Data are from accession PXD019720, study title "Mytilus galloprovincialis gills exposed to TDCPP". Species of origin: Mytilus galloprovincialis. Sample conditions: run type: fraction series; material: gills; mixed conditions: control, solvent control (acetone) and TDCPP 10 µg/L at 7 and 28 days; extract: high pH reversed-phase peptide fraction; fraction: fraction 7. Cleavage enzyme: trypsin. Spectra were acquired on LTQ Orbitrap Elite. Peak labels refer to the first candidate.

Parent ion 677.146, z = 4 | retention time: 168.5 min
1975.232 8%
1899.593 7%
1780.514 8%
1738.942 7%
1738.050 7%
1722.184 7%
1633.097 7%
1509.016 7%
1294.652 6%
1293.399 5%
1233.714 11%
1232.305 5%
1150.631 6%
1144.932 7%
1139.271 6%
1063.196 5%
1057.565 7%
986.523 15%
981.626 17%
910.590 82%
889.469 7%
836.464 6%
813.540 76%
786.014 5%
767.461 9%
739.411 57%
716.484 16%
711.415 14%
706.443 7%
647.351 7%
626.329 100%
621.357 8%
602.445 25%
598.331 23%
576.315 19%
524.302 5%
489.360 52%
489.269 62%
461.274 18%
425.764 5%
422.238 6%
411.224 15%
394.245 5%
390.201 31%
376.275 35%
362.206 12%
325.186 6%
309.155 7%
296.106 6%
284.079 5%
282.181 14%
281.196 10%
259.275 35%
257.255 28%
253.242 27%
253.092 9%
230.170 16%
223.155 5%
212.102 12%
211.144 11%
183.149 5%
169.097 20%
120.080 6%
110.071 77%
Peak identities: 376.28: y1+ +K(tmt); 489.36: y2+ +L; 602.45: y3+ +I; 716.48: y4+ +N; 813.54: y5+ +P; 910.59: y6+ +P; 981.63: y7+ +A; 1233.71: y9+ +HD; 390.20: b1+ +(tmt)-C(cam); 489.27: b2+ +V; 626.33: b3+ +H; 739.41: b4+ +L; 836.46: b5+ +P; 362.21: a1+; 461.27: a2+; 598.33: a3+; 711.42: a4+; 169.10: int PA; 183.15: int LP-CO; 211.14: int LP; 212.10: int PN; 253.09: int HD; 282.18: int LPA; 309.16: int PPN; 325.19: int PNI; 411.22: int PALE; 422.24: int PPNI; 576.32: int PLLHD; 621.36: int PALEPL; 647.35: int PLLHDA; 110.07: immonium H; 230.17: cleaved tag
First choice: (tmt)-C(cam)VHLPALEPLLHDAPPNILK(tmt)
ID confidence: very strong
Also possible: nothing close
Molecular formula: C119[13C]8H207N29[15N]2O31S
Calculated mass: 2704.5504 Da
Explained intensity: 75%
Backbone bonds with an ion: 13 of 19
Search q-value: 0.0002
Organism: Mytilus galloprovincialis
Measured neutral mass: 2704.555 Da
Stretches of unproven order: A6-L11, H12-D13